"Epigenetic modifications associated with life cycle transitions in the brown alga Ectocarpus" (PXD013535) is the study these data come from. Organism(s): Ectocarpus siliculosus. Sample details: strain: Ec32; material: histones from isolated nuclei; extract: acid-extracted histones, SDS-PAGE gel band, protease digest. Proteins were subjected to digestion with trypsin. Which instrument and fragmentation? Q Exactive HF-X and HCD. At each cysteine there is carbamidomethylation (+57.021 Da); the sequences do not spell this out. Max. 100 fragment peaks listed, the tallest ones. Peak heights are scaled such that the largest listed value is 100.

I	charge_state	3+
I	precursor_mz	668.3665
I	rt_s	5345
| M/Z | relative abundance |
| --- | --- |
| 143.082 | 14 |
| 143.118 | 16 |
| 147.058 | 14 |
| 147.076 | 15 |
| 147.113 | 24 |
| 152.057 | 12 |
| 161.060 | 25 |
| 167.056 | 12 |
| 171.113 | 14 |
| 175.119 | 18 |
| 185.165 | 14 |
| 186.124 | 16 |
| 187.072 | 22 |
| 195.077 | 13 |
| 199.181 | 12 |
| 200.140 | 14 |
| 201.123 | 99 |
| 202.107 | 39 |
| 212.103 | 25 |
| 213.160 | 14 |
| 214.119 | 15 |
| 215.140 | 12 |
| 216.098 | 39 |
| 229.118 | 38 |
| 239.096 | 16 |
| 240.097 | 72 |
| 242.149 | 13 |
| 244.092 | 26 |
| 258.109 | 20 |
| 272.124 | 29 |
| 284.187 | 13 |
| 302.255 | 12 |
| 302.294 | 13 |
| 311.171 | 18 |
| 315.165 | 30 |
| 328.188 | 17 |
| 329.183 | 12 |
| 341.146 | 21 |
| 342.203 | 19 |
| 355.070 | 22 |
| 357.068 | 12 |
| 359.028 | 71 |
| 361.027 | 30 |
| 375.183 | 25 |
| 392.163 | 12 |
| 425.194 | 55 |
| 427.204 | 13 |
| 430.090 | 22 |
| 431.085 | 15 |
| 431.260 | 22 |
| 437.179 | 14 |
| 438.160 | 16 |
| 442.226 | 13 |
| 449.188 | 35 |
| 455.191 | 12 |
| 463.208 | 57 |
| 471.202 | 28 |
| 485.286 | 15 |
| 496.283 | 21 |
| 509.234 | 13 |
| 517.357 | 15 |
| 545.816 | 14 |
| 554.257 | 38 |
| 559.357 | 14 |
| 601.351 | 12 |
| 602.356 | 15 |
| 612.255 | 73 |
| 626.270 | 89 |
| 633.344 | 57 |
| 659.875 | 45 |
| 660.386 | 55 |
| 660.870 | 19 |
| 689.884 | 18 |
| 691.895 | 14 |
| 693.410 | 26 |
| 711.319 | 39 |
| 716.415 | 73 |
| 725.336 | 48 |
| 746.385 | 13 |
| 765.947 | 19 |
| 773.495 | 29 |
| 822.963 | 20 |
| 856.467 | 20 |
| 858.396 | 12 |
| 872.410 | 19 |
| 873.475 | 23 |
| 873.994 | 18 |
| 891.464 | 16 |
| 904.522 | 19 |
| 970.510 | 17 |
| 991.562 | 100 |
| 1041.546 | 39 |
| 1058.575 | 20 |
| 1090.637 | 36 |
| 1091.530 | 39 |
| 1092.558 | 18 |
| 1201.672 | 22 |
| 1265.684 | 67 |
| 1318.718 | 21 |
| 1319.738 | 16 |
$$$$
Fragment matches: 147.113 (y1 +K) | 431.260 (y4 +GQV) | 559.357 (y5 +K) | 773.495 (y7 +LT) | 904.522 (y8 +M) | 991.562 (y9 +S) | 496.283 (y9^2) | 1090.637 (y10 +V) | 545.816 (y10^2) | 602.356 (y11^2 +L) | 1318.718 (y12 +D) | 659.875 (y12^2) | 716.415 (y13^2 +I) | 765.947 (y14^2 +V) | 822.963 (y15^2 +N) | 258.109 (b2 +EQ) | 240.097 (b2-H2O) | 341.146 (b3-H2O) | 455.191 (b4-H2O) | 554.257 (b5-H2O) | 315.165 (internal-TNV) | 328.188 (internal-VID) | 342.203 (internal-IDL) | 442.226 (internal-NVID)
Leading candidate: EQTNVIDLVSMLTKGQVK, probability 99%
Mods: none | Elemental formula: C86H151N23O29S | Mass error: +0.4 ppm | Backbone bonds with an ion: 13 of 17 | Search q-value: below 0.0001 | Protein: Thylakoid lumen 15.0 kDa protein (oec?, D8LD75)